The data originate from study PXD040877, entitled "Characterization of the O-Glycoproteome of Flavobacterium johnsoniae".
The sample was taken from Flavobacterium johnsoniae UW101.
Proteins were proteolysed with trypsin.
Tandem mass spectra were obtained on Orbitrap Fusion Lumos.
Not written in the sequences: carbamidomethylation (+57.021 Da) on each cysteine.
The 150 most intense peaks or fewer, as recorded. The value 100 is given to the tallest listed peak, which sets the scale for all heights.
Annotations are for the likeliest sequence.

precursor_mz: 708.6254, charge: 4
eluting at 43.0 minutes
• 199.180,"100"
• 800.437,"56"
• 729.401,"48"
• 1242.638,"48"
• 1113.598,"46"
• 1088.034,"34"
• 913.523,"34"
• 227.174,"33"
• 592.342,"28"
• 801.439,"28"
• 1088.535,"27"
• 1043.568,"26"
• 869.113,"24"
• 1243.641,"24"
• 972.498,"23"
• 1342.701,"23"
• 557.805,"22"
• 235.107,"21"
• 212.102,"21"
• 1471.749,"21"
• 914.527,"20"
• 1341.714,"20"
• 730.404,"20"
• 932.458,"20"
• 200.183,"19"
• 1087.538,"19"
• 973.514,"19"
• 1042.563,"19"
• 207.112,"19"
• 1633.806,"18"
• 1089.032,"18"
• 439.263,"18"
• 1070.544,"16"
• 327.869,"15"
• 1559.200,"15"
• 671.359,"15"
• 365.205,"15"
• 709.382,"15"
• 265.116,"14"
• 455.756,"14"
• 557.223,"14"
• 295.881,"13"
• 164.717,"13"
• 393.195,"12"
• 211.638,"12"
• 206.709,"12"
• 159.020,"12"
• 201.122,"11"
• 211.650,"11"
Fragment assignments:
mz,ion
199.180,a2
800.437,y6
729.401,y5
1242.638,y10
1113.598,y9
1088.034,y18++ iso1
913.523,y7
227.174,b2
592.342,y4
801.439,y6 iso1
1088.535,y18++ iso2
869.113,y22+++
1243.641,y10 iso1
212.102,int PN
914.527,y7 iso1
1341.714,y11
730.404,y5 iso1
932.458,y15++
200.183,a2 iso1
1087.538,y18++
1042.563,y8
1633.806,y13
1089.032,y18++ iso3
439.263,int VKPN
671.359,y11++
365.205,y5++
201.122,int VT
Suggested sequence: LLGFVKPNVTEYEVEAELAHEFIR[+28.0313]
P(correct): 85%
Mods: dimethylation on R24
Elemental formula: C132H203N31O38
Monoisotopic mass: 2830.4905 Da
Precursor mass error: -6.4 ppm
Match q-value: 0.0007
Protein: Xaa-Pro aminopeptidase (Fjoh_0688, A5FM47)
Residues: 201-224
Observed mass: 2830.472 Da